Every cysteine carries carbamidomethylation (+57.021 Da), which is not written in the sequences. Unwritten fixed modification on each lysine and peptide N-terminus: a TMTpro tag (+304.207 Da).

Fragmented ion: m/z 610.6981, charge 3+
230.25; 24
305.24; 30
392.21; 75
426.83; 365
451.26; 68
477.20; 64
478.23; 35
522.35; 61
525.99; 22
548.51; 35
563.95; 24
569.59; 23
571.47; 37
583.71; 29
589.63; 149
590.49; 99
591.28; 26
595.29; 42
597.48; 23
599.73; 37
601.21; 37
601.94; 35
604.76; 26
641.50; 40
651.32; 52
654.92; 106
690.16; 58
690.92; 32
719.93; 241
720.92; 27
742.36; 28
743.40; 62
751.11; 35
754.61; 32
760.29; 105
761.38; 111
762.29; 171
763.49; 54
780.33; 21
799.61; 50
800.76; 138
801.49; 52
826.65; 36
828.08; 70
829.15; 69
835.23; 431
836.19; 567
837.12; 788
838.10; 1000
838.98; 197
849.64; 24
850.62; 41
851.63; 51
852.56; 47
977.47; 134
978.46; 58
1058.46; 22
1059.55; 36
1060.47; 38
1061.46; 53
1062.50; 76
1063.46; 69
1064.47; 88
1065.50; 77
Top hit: SPEKEEAK
Match probability: 90%
Mods: only the fixed ones
Molecular formula: C62[13C]21H139N13[15N]6O25
Matched intensity: 10%
Bonds covered: 5 of 7
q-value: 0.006
Protein match: Neurofilament heavy polypeptide (NEFH, P12036)
Residues the ladder does not order: P2-K4
Peak identities: 719.93 is y_7 2+, 654.92 is b_6 2+, 392.21 is b_1, 451.26 is y_1, 522.35 is y_2, 651.32 is y_3, 525.99 is b_4 2+, 780.33 is y_4

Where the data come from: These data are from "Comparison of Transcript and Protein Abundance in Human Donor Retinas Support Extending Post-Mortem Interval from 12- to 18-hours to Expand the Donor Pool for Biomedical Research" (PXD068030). Organism(s): Homo sapiens. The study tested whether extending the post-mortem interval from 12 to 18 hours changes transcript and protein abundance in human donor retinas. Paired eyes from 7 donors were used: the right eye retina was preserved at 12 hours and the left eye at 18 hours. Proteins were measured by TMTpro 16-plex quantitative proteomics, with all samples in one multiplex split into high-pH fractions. Sample conditions: material: retina (macular punch inferior to fovea); mixed in multiplex: post-mortem interval 12 h and 18 h, 7 donors; fraction: high pH fraction 24% acetonitrile. The peptides result from digestion with trypsin. MS instrument: Orbitrap Eclipse | fragmentation: CID. Expect fragment mass errors of up to 0.5 m/z.